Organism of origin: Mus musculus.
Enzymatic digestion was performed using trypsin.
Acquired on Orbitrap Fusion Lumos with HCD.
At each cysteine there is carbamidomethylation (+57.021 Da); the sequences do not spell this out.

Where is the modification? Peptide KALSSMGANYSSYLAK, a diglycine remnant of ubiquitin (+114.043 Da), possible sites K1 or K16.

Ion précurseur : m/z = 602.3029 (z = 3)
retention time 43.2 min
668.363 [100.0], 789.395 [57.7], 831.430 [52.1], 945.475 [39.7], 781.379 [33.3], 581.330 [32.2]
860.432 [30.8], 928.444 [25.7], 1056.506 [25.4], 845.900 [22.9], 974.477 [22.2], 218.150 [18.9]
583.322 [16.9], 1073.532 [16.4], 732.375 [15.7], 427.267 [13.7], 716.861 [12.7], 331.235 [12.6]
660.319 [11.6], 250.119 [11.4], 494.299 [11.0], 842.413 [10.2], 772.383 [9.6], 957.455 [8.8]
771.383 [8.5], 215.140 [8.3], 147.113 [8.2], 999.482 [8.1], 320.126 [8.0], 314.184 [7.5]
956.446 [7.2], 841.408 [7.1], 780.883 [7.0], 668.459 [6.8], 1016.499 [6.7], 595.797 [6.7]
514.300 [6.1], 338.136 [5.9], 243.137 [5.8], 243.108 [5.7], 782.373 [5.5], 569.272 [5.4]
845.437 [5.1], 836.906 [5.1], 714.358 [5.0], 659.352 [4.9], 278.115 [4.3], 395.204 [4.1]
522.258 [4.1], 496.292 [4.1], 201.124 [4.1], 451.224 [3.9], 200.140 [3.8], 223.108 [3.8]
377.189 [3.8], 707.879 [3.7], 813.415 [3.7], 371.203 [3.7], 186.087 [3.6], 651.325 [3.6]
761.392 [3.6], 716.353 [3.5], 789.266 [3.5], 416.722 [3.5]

The modification must be on K1, not on K16, to fit y6 at 668.363, b7 at 789.395 and y7 at 831.430. Modified at K1: K[GG]ALSSMGANYSSYLAK.

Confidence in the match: 99%
Fragment annotation: 147.113 -> y1, 218.150 -> y2, 331.235 -> y3, 494.299 -> y4, 581.330 -> y5, 668.363 -> y6, 831.430 -> y7, 945.475 -> y8, 1016.499 -> y9, 1073.532 -> y10, 314.184 -> b2, 427.267 -> b3, 514.300 -> b4, 732.375 -> b6, 789.395 -> b7, 395.204 -> b7++, 860.432 -> b8, 974.477 -> b9, 569.272 -> b10++, 200.140 -> y2-H2O, 201.124 -> y2-NH3, 813.415 -> y7-H2O, 928.444 -> y8-NH3, 999.482 -> y9-NH3, 1056.506 -> y10-NH3, 496.292 -> b4-H2O, 583.322 -> b5-H2O, 714.358 -> b6-H2O, 771.383 -> b7-H2O, 842.413 -> b8-H2O, 957.455 -> b9-NH3, 186.087 -> int(AN), 243.108 -> int(GAN), 250.119 -> int(NY-CO), 278.115 -> int(NY), 320.126 -> int(YSS-H2O), 338.136 -> int(YSS)